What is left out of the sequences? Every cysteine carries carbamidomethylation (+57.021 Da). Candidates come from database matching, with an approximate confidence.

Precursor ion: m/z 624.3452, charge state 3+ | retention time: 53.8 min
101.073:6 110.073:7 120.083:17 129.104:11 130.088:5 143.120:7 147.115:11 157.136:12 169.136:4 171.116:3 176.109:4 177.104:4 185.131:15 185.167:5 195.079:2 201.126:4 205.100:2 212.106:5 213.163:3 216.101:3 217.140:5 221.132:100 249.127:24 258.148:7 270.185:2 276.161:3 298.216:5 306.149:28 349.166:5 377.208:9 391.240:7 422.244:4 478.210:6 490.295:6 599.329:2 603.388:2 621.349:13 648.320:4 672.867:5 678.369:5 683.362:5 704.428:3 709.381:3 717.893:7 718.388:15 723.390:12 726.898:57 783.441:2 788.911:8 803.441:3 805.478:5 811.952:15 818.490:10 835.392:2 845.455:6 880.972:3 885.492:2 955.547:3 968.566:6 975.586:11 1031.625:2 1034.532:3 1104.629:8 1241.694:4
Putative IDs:
1. TFGIPNHEGLTTLLTEK (0.99)
PTMs: none; Elemental formula: C84H135N21O27; Share of listed intensity explained: 73%; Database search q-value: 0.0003; From protein: Tyrosine-protein kinase CpsD (CKN69_01920, A0A2R7ZYZ3); Residues the ladder does not order: G9-L10, T12-L13
Fragment assignments: 110.073 -> immonium H; 120.083 -> immonium F; 129.104 -> y1-H2O; 130.088 -> y1-NH3; 143.120 -> internal GI-CO; 147.115 -> y1; 171.116 -> internal GI; 177.104 -> internal FG-CO; 205.100 -> internal FG; 212.106 -> internal PN; 221.132 -> a2; 249.127 -> b2; 258.148 -> y2-H2O; 276.161 -> y2; 306.149 -> b3; 349.166 -> internal PNH; 377.208 -> y3; 478.210 -> internal PNHE; 490.295 -> y4; 621.349 -> y11 2+; 648.320 -> internal PNHEGL; 678.369 -> y12 2+; 704.428 -> y6; 717.893 -> y13-H2O 2+; 718.388 -> y13-NH3 2+; 726.898 -> y13 2+; 783.441 -> y14 2+; 803.441 -> y15-NH3 2+; 805.478 -> y7; 811.952 -> y15 2+; 885.492 -> y16 2+; 975.586 -> y9; 1104.629 -> y10; 1241.694 -> y11

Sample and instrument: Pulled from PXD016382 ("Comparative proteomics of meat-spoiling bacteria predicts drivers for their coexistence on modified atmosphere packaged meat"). The sample: material: bacterial cells; medium: meat simulation medium; time: exponential growth phase. The proteins underwent trypsin digestion. The spectra come from Q Exactive HF-X, and fragmentation was by HCD.